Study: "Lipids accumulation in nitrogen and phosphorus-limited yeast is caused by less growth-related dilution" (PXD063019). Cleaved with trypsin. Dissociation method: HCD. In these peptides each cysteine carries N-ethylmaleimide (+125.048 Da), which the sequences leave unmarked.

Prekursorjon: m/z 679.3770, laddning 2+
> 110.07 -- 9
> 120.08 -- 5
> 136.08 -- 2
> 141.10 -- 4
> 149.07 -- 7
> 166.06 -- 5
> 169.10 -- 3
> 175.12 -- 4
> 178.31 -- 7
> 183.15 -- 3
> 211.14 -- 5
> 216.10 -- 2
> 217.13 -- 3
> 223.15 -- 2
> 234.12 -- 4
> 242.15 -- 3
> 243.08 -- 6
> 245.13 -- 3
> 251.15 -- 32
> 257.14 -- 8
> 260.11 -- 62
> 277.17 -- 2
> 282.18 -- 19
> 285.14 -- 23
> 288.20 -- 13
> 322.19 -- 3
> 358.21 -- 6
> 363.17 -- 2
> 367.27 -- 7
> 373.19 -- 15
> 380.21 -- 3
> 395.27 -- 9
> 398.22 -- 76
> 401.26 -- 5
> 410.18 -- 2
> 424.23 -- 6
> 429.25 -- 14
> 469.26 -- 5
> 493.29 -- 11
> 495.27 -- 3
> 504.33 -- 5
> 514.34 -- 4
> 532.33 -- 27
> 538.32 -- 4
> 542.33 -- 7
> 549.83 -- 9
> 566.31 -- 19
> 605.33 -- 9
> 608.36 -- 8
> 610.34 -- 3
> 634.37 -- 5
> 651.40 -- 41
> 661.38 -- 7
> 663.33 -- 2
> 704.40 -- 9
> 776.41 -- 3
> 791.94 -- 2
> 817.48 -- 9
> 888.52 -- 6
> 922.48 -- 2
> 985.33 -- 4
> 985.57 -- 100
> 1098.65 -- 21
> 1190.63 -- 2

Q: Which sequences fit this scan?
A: MQLPAIVTTDLR
Certainty: near certain, 99%

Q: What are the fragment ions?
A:
175.12 y1
243.08 b2-NH3
260.11 b2
282.18 int LPA
288.20 y2
373.19 b3
395.27 int LPAI
493.29 y9^2+
549.83 y10^2+
605.33 y5
704.40 y6
817.48 y7
888.52 y8
985.57 y9
1098.65 y10

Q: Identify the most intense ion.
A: The ion observed at m/z 985.57 is y9. It represents the last 9 residues (PAIVTTDLR), charge 1+.

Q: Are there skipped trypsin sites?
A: There are none.

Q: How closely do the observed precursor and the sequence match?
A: Compared with the calculated m/z (679.3790), the error amounts to -3.0 ppm.

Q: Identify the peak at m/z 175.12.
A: That peak, m/z 175.12, is y1: the last residue (R), charge 1+.